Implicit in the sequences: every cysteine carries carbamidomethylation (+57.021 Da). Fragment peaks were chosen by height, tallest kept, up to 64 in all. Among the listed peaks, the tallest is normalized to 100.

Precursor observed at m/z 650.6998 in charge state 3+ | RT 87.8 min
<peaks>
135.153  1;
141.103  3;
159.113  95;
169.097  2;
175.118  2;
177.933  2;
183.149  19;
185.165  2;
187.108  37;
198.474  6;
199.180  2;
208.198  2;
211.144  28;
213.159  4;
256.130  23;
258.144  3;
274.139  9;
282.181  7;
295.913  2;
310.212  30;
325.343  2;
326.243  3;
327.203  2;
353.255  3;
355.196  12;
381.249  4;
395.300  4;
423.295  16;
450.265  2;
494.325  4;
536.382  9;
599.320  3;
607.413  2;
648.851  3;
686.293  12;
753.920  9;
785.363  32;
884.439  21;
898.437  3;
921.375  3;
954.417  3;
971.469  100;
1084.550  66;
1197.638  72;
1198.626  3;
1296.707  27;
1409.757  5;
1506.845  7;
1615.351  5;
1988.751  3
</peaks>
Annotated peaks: y1 at 175.118; y5 at 686.293; y6 at 785.363; y7 at 884.439; y8 at 971.469; y9 at 1084.550; y10 at 1197.638; y10^2 at 599.320; y11 at 1296.707; y11^2 at 648.851; y13 at 1506.845; y13^2 at 753.920; b2 at 187.108; b3 at 274.139; b2-18 at 169.097; b3-18 at 256.130; b4-18 at 355.196; a2 at 159.113; internal-PL-28 at 183.149; internal-LV-28 at 185.165; internal-PL at 211.144; internal-LV at 213.159; internal-SVA at 258.144; internal-APL at 282.181; internal-PLV at 310.212; internal-LVL at 326.243; internal-VAPL at 381.249; internal-PLVL at 423.295; internal-PLVLL at 536.382
Possible peptides: {"SVSVAPLVLLSVVD[Dehydrated]HYNR": "85%"}
Formula: C89H144N24O25 | Error: +2.1 ppm | Intensity explained: 91% | Bond coverage: 11 of 17 | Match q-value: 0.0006 | From protein: MPN domain-containing protein (SMACR_02307, A0A8S9A0N4) | Residues: 15-32 | Measured neutral mass: 1949.078 Da | Order taken from the database: S1-V2, V4-A5, P6-L7, D14-N17

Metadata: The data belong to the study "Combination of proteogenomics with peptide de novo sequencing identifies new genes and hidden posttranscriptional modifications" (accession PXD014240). Species: Sordaria macrospora. The sample: strain: R19027 (wild type); genotype: wild type; genome: PRJNA391581; material: mycelium; time: 7 days; medium: BMM liquid medium; method: trypsin digestion, pH 8. Digestion protease: trypsin.